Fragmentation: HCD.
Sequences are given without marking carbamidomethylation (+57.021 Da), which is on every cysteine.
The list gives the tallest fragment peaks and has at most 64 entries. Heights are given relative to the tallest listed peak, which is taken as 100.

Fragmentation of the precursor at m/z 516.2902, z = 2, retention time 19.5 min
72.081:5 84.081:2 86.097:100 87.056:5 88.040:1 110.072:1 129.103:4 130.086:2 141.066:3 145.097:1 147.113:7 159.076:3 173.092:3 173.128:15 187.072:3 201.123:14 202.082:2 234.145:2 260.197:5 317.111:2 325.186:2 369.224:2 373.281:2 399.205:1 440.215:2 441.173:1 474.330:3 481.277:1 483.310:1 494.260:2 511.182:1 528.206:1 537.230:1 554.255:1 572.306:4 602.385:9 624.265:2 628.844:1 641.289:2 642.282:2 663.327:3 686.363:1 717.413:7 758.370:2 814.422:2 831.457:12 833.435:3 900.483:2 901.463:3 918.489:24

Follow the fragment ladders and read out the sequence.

Precursor (2+) at m/z 516.2902: neutral mass 1030.566 Da.

y series (read from the C-terminus; start 19.018, water plus a proton):
y1 147.113: +128.095 = K
y2 260.197: +113.084 = L/I
y3 373.281: +113.084 = L/I
y4 474.330: +101.049 = T
y? 602.385: +128.055 = a gap consistent with Q, or A + G
y? 717.413: +115.028 = D
y? 831.457: +114.044 = N
y? 918.489: +87.032 = S
End of the y ladder to MH+: 113.08 = L/I

Together the steps give LSND[128.055]TLLK, with each open stretch written as its mass. Read L as L or I.

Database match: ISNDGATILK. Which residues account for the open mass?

128.055 Da is GA, whose residues add up to 128.059.
The whole peptide comes to 1030.566 Da, against 1030.566 measured.

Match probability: 99%
Ion assignments: y1 147.113, y2 260.197, y3 373.281, y4 474.330, y6 602.385, y7 717.413, y8 831.457, y9 918.489, b2 201.123, y1-H2O 129.103, y1-NH3 130.086, y9-H2O 900.483, y9-NH3 901.463, b7-H2O 641.289, a2 173.128, int. AT-CO 145.097, int. AT 173.092, int. SN 202.082, int. SND 317.111, K-NH3 immonium 84.081, L/I immonium 86.097, N immonium 87.056, D immonium 88.040